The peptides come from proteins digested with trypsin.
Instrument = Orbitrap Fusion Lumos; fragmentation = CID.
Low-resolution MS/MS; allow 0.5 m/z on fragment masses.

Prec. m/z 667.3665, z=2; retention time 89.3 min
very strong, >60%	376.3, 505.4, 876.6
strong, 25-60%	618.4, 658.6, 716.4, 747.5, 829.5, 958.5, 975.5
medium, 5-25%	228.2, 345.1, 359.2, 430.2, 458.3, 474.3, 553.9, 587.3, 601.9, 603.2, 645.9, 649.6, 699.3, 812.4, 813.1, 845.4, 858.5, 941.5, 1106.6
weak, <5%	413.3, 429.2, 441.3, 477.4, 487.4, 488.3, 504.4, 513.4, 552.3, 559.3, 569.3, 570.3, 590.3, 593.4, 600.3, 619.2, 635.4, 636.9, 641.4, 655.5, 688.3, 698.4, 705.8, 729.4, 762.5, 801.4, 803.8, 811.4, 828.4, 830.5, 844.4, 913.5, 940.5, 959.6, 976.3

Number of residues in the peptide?
9 residues long.

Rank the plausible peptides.
1) INMVEELEK[TMT6plex] [0.99]

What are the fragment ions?
228.2 → b2
359.2 → b3
376.3 → y1
441.3 → b4-NH3
458.3 → b4
487.4 → y2-H2O
505.4 → y2
553.9 → y7^2
559.3 → a5
569.3 → b5-H2O
570.3 → b5-NH3
587.3 → b5
618.4 → y3
658.6 → p-H2O^2
698.4 → b6-H2O
699.3 → b6-NH3
716.4 → b6
729.4 → y4-H2O
747.5 → y4
801.4 → a7
811.4 → b7-H2O
812.4 → b7-NH3
829.5 → b7
830.5 → b7 iso1
858.5 → y5-H2O
876.6 → y5
940.5 → b8-H2O
941.5 → b8-NH3
958.5 → b8
959.6 → b8 iso1
975.5 → y6
1106.6 → y7

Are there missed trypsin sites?
Count: 0.

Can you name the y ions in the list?
y1, y2, y3, y4, y5, y6 and y7.

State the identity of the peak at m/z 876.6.
m/z 876.6 is assigned as y5, that is, the last 5 residues (EELEK), charge 1+.